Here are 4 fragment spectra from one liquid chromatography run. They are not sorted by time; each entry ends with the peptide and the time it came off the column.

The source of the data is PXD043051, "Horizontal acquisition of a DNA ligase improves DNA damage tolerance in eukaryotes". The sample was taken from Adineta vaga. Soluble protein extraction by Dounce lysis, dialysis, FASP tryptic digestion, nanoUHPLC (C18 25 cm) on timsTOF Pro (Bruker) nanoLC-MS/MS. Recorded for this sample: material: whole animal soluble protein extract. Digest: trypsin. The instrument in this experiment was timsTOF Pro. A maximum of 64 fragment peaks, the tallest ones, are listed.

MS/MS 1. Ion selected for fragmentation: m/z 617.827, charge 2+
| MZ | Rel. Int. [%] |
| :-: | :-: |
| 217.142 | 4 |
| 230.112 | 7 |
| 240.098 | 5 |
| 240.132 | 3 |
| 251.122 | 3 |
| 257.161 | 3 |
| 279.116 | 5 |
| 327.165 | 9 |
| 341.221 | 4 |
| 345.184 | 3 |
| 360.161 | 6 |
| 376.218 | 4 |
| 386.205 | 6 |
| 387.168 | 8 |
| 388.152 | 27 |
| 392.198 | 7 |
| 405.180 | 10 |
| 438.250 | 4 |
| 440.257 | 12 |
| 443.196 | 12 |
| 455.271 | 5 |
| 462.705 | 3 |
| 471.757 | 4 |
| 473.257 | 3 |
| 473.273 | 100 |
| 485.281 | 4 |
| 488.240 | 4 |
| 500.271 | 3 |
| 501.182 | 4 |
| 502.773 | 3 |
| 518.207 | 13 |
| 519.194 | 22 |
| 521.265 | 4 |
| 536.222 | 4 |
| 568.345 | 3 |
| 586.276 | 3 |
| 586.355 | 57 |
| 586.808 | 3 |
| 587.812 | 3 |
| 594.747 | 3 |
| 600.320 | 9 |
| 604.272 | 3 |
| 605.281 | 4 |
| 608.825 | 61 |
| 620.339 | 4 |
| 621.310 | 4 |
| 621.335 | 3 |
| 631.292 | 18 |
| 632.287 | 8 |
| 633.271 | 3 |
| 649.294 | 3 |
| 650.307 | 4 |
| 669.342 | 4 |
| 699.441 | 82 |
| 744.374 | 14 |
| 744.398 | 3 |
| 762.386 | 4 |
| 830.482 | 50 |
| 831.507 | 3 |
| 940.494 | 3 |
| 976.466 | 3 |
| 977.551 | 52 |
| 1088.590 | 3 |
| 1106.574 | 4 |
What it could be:
1. QEFMLLPTGAK (confidence 99%)
Assigned peaks:
- y4, 376.218
- y5, 473.273
- y6, 586.355
- y7, 699.441
- y8, 830.482
- y9, 977.551
- y10, 1106.574
- b3, 405.180
- b4, 536.222
- b5, 649.294
- b6, 762.386
- y3-H2O, 257.161
- y6-H2O, 568.345
- y7-H2O(2+), 341.221
- y10-H2O, 1088.590
- b2-H2O, 240.098
- b3-H2O, 387.168
- b3-NH3, 388.152
- b4-H2O, 518.207
- b4-NH3, 519.194
- b5-H2O, 631.292
- b5-NH3, 632.287
- b6-H2O, 744.374
- a2, 230.112
- a5, 621.310
- parent-H2O(2+), 608.825
- int. FM-CO, 251.122
- int. FM, 279.116
- int. PTGA, 327.165
- int. FML, 392.198
- int. MLLP, 455.271
Eluted at 79.5 min

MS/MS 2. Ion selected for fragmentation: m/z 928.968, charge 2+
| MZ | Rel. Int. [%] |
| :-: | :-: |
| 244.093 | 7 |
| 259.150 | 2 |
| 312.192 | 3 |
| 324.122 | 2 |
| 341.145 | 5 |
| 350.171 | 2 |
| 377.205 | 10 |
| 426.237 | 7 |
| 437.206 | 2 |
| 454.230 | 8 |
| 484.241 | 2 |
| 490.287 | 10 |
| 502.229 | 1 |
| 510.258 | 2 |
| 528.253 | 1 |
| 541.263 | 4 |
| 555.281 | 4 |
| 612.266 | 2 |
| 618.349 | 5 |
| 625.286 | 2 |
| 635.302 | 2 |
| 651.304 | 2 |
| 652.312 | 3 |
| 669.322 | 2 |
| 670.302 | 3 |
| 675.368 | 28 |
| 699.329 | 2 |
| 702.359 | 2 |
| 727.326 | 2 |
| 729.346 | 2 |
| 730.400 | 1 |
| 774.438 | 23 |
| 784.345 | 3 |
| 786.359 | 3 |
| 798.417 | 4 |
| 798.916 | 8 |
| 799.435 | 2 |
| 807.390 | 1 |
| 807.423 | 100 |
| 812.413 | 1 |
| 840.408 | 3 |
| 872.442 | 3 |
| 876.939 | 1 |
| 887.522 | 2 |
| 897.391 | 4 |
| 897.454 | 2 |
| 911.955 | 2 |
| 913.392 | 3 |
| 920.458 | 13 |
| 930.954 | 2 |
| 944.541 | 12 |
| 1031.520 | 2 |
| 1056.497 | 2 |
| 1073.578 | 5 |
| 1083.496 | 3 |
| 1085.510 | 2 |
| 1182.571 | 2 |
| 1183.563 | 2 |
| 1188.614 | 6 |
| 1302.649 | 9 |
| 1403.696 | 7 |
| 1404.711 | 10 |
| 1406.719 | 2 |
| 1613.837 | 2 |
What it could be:
1. NEPITNEN[+0.9840]GLVGQLTEK (confidence 95%)
Assigned peaks:
- y3, 377.205
- y4, 490.287
- y5, 618.349
- y6, 675.368
- y7, 774.438
- y8, 887.522
- y9, 944.541
- y11, 1188.614
- y12, 1302.649
- y13, 1403.696
- y13(2+), 702.359
- y15, 1613.837
- y15(2+), 807.423
- b2, 244.093
- b3, 341.145
- b4, 454.230
- b5, 555.281
- b6, 669.322
- b8, 913.392
- b10, 1083.496
- b11, 1182.571
- y15-H2O(2+), 798.417
- y15-NH3(2+), 798.916
- b3-NH3, 324.122
- b4-NH3, 437.206
- b6-H2O, 651.304
- a4, 426.237
- parent-NH3(2+), 920.458
- int. PIT, 312.192
- int. PITNEN[+0.9840], 670.302
Eluted at 57.6 min

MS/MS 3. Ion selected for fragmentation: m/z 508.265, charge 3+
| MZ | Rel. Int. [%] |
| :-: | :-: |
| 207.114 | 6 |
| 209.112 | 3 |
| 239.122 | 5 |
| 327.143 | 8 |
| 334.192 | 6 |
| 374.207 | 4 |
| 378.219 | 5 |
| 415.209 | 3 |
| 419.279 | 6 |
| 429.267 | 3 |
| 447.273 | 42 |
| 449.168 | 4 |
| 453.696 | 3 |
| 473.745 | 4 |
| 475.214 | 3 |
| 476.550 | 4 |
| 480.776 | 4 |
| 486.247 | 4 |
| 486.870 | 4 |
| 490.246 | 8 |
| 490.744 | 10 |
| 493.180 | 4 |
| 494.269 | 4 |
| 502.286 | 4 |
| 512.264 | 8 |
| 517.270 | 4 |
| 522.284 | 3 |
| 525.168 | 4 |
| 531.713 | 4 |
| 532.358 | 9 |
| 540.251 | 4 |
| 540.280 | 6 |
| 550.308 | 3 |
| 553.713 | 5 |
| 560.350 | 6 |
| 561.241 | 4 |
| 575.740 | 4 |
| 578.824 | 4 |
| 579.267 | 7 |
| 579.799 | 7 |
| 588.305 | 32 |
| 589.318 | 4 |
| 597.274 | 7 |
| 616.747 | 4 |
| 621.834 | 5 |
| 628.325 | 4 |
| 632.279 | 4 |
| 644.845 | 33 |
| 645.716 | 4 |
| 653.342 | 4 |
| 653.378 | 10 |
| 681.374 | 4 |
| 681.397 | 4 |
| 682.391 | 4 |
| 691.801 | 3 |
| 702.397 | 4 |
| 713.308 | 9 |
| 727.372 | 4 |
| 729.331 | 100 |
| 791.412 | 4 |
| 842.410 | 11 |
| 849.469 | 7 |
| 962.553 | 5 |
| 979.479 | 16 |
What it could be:
1. AYLPVHIPASFHGN (confidence 99%)
Assigned peaks:
- y3, 327.143
- y5, 561.241
- y6, 632.279
- y7, 729.331
- y8, 842.410
- y9, 979.479
- y9(2+), 490.246
- y11(2+), 588.305
- y12(2+), 644.845
- b6, 681.374
- b9, 962.553
- y11-NH3(2+), 579.799
- a2, 207.114
- a6, 653.378
- int. PVH, 334.192
- int. YLP, 374.207
- int. LPVH, 447.273
Eluted at 55.4 min

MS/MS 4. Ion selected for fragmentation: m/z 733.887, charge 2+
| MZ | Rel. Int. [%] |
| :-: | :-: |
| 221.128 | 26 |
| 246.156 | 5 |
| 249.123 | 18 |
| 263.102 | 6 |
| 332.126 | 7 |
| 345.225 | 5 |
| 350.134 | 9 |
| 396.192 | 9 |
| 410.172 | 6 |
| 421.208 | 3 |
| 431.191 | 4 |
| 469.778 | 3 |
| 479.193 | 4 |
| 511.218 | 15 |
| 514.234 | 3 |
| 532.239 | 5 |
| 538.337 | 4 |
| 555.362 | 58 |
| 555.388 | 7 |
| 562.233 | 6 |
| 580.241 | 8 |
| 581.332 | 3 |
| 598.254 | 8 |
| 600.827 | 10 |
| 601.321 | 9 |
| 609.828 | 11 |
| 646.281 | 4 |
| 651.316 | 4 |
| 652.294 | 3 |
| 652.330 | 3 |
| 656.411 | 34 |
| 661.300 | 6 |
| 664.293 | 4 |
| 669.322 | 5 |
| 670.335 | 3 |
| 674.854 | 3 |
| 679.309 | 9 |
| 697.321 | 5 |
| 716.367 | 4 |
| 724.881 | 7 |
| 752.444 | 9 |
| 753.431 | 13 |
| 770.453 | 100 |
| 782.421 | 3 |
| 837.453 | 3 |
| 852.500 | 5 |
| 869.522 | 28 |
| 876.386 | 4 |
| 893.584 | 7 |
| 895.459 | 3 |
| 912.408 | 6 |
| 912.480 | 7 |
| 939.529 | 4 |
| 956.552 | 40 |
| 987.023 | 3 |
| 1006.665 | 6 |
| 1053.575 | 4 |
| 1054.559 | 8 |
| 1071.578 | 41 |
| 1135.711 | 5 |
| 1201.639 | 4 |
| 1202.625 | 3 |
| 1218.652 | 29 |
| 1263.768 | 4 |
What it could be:
1. TFFDSVNTPIVAR (confidence 99%)
Assigned peaks:
- y2, 246.156
- y3, 345.225
- y5, 555.362
- y6, 656.411
- y7, 770.453
- y8, 869.522
- y9, 956.552
- y10, 1071.578
- y11, 1218.652
- y11(2+), 609.828
- b2, 249.123
- b3, 396.192
- b4, 511.218
- b5, 598.254
- b6, 697.321
- b8, 912.408
- y5-NH3, 538.337
- y7-H2O, 752.444
- y7-NH3, 753.431
- y8-NH3, 852.500
- y9-NH3, 939.529
- y9-H2O(2+), 469.778
- y10-H2O, 1053.575
- y10-NH3, 1054.559
- y11-H2O(2+), 600.827
- y11-NH3(2+), 601.321
- y12-NH3(2+), 674.854
- b5-H2O, 580.241
- b6-H2O, 679.309
- a2, 221.128
- a6, 669.322
- parent-H2O(2+), 724.881
- int. FD, 263.102
- int. FDS-H2O, 332.126
- int. FDS, 350.134
- int. FFD, 410.172
Eluted at 66.4 min